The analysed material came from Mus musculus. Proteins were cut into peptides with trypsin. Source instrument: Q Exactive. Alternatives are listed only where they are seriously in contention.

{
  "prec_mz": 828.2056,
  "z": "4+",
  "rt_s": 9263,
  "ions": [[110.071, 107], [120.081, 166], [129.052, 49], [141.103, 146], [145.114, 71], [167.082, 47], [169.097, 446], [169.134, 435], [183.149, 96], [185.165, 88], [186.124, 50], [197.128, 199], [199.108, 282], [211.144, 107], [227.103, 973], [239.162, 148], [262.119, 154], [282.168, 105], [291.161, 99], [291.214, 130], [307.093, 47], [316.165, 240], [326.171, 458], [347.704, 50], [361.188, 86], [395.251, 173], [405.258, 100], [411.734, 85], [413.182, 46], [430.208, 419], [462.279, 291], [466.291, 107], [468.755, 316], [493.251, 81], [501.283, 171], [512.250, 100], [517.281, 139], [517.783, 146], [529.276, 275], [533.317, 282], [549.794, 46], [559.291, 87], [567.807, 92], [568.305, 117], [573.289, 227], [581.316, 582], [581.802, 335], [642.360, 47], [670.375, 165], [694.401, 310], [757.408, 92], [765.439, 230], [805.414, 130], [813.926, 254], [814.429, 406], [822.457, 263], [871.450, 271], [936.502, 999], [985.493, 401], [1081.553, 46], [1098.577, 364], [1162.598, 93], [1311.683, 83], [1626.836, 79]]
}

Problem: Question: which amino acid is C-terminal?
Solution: Lysine (K)

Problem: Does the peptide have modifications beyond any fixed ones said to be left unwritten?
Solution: Yes. To be listed: an iTRAQ 4-plex tag on the N-terminus and an iTRAQ 4-plex tag on K30.

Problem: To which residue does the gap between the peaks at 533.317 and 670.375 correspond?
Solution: The gap comes to 137.058. The residue that fits is histidine (H), residue mass 137.059.

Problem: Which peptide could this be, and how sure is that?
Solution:
  (+144.10)-HIADLAGNPEVILPVPAFNVINGGSHAGNK(+144.10)	99%

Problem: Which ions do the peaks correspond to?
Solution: Imm-H = 110.07, Imm-F = 120.08, internal PA-CO = 141.10, internal PA = 169.10, internal PV-CO = 169.13, internal LP-CO = 183.15, internal PV = 197.13, internal PE-CO = 199.11, internal LP = 211.14, internal PE = 227.10, internal FN = 262.12, b1 = 282.17, b4++ = 291.16, y1 = 291.21, internal PAF = 316.17, internal PEV = 326.17, b5++ = 347.70, internal FNV = 361.19, b2 = 395.25, y2 = 405.26, b7++ = 411.73, internal PAFN = 430.21, y3 = 462.28, b3 = 466.29, b8++ = 468.76, y9++ = 493.25, b9++ = 517.28, b9++ M+1 = 517.78, internal PAFNV = 529.28, y4 = 533.32, y10++ = 549.79, b10-NH3++ = 573.29, b4 = 581.32, b10++ = 581.80, internal PAFNVI = 642.36, y5 = 670.38, b5 = 694.40, y6 = 757.41, b6 = 765.44, y15-NH3++ = 805.41, y15++ = 813.93, y7 = 814.43, b7 = 822.46, y8 = 871.45, b8 = 936.50, y9 = 985.49, y10-NH3 = 1081.55, y10 = 1098.58, b10 = 1162.60, y12 = 1311.68, y15 = 1626.84

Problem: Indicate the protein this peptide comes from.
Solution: Alpha-enolase (Eno1, P17182), residues 133 to 162; number of other genes with the same peptide: 1.

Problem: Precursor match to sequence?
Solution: Calculated m/z: 828.2041; error: +1.8 ppm.

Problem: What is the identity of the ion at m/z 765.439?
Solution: m/z 765.439, ion b6, the first 6 residues (HIADLA), charge 1+.

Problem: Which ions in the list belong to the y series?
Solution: y1, y2, y3, y4, y5, y6, y7, y8, y9, y10, y12 and y15.